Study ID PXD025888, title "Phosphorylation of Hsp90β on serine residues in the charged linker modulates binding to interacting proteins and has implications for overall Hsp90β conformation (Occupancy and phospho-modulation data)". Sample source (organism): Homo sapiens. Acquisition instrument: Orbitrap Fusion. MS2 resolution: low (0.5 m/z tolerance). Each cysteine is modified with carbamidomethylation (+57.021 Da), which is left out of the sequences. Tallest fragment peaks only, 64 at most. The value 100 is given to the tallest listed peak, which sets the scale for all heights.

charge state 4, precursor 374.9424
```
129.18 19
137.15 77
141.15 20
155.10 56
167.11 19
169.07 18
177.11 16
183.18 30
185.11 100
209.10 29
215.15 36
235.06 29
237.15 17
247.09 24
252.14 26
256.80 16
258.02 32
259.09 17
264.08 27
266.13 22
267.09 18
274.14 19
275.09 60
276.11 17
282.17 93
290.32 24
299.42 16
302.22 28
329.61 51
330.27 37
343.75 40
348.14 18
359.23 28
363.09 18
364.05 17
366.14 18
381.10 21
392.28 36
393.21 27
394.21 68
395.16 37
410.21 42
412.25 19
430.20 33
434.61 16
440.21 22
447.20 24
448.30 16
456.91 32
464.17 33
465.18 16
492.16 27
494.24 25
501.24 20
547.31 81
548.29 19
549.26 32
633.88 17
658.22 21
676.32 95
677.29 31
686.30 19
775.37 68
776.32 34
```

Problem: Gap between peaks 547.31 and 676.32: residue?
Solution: The distance between the peaks is 129.01, which fits the residue mass of glutamate (E), 129.04.

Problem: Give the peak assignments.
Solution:
167.11 y1-H2O
185.11 y1
274.14 y4²⁺
282.17 y2
410.21 y3
456.91 y7²⁺
547.31 y4
548.29 y4 iso1
676.32 y5
677.29 y5 iso1
775.37 y6
776.32 y6 iso1

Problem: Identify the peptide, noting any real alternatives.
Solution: VLEENHVEHQPR[Label:13C(6)15N(4)] (0.99)

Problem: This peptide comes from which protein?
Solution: Oxysterol-binding protein-related protein 3 (OSBPL3, Q9H4L5), residues 842 to 853.

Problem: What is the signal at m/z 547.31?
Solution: m/z 547.31 is identified as y4, representing the last 4 residues (HQPR), charge 1+.

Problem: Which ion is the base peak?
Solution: It is y1 at m/z 185.11: the last residue (R), charge 1+.

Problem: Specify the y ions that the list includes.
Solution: y1, y2, y3, y4, y5, y6 and y7.